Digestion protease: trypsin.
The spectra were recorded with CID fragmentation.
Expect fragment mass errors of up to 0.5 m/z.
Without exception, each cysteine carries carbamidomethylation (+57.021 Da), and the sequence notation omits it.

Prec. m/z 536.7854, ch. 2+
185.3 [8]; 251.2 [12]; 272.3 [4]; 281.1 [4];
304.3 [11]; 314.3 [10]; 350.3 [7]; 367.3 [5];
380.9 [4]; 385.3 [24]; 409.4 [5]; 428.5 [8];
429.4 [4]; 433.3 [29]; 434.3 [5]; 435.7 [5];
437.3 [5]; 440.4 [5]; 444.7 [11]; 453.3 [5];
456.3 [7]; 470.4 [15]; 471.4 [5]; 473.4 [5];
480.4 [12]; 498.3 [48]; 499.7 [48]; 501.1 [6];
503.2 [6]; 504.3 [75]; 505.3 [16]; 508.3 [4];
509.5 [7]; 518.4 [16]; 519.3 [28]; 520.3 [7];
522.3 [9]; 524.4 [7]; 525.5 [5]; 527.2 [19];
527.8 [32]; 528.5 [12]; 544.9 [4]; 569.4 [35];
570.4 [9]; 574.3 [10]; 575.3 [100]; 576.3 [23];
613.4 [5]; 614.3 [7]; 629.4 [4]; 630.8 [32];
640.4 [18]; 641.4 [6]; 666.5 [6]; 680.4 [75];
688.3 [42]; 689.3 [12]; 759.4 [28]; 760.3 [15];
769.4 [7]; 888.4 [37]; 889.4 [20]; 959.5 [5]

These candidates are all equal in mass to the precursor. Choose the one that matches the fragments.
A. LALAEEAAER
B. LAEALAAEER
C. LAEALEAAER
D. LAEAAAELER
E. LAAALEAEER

Option B: LAEALAAEER.

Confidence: confident, 99%
Labelled peaks:
ion	m/z
b2	185.3
y2	304.3
b3	314.3
b4-H2O	367.3
b4	385.3
y3	433.3
y3 isotope	434.3
y8++	444.7
b5-H2O or y9++	480.4
b5	498.3
y4	504.3
y4 isotope	505.3
prec-H2O++	527.8
b6	569.4
b6 isotope	570.4
y5	575.3
y5 isotope	576.3
b7	640.4
b7 isotope	641.4
y6	688.3
y6 isotope	689.3
y7	759.4
y7 isotope	760.3
b8	769.4
y8	888.4
y8 isotope	889.4
y9	959.5